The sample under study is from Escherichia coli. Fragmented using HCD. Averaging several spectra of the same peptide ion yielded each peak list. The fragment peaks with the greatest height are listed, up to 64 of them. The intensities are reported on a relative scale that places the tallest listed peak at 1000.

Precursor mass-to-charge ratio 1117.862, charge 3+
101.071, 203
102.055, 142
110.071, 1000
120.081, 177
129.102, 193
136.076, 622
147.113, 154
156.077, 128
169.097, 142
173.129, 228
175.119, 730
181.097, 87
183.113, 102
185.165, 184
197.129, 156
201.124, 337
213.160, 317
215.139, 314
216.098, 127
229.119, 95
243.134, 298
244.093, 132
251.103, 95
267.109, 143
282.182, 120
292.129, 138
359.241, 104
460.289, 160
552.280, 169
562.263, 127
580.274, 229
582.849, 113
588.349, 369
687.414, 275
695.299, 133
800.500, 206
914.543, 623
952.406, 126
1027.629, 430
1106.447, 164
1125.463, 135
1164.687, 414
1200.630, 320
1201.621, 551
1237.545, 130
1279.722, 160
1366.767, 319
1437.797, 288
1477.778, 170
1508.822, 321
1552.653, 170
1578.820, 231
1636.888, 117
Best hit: ELAEHN[Deamidated]GAEGDLEADYQAASDHLNLVQTALR
Confidence in the match: 99%
Modified residues: deamidation on N6; Formula: C141H219N41O54; Theoretical neutral mass: 3350.5651 Da; Explained intensity: 76%; From protein: Chromosome partition protein MukB (mukB, P22523); Location: 315-345; Protein's organism: Escherichia coli; Residues whose order the peaks leave open: E1-L2, A3-H5, G7-E9, G10-L12, E13-D15, A29-L30
Marked peaks: 101.071 Q immonium; 102.055 a1; 110.071 H immonium; 136.076 Y immonium; 175.119 y1; 185.165 int. LV-CO; 201.124 int. DL-CO; 213.160 int. LV; 215.139 a2; 229.119 int. DL; 243.134 b2; 244.093 int. N[Deamidated]GA; 267.109 int. EH; 292.129 int. YQ; 359.241 y3; 460.289 y4; 552.280 a5; 562.263 b5-H2O; 580.274 b5; 582.849 y10^2; 588.349 y5; 687.414 y6; 695.299 b6; 800.500 y7; 914.543 y8; 952.406 b9; 1027.629 y9; 1106.447 b11-H2O; 1164.687 y10; 1237.545 b12; 1279.722 y11; 1366.767 y12; 1437.797 y13; 1508.822 y14; 1552.653 b15; 1636.888 y15